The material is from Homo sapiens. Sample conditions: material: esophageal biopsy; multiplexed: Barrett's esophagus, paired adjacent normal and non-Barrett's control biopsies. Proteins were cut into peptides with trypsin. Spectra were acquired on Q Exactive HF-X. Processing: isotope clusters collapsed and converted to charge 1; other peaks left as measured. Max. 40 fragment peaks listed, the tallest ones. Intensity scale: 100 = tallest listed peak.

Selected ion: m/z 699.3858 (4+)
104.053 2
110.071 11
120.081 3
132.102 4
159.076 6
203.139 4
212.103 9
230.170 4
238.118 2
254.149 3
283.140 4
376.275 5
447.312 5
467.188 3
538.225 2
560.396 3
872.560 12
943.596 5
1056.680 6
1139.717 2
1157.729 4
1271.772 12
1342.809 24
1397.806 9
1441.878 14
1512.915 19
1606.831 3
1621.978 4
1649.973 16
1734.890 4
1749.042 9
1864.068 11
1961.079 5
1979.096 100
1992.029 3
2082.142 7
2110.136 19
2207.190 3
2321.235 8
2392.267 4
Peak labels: 132.102 -> y1 | 203.139 -> y2 | 872.560 -> b4 | 943.596 -> b5 | 1056.680 -> b6 | 1157.729 -> b7 | 1271.772 -> b8 | 1342.809 -> b9 | 1441.878 -> b10 | 1512.915 -> b11 | 1649.973 -> b12 | 1749.042 -> b13 | 1864.068 -> b14 | 1979.096 -> b15 | 2110.136 -> b16 | 2207.190 -> b17 | 2321.235 -> b18 | 2392.267 -> b19 | 1139.717 -> b7-H2O | 1961.079 -> b15-H2O | 1621.978 -> a12 | 2082.142 -> a16 | 159.076 -> int SA | 212.103 -> int PN | 283.140 -> int PNA | 467.188 -> int HVDD | 104.053 -> imm. M | 110.071 -> imm. H | 230.170 -> whole tag
Leading candidate: [+229.1629]-K[+229.1629]VADALTNAVAHVDDMPNALSAL
ID confidence: secure
Mods: a TMT 6/10/11-plex tag on the N-terminus and a TMT 6/10/11-plex tag on K1
Calculated monoisotopic mass: 2793.5101 Da
Mass error: +1.4 ppm
Explained intensity: 89%
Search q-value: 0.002
Protein: Hemoglobin subunit alpha (HBA1, P69905)
Species: Homo sapiens
Cleavage: one end was not made by the enzyme
Order not shown by the fragments: K1-D4, L20-S21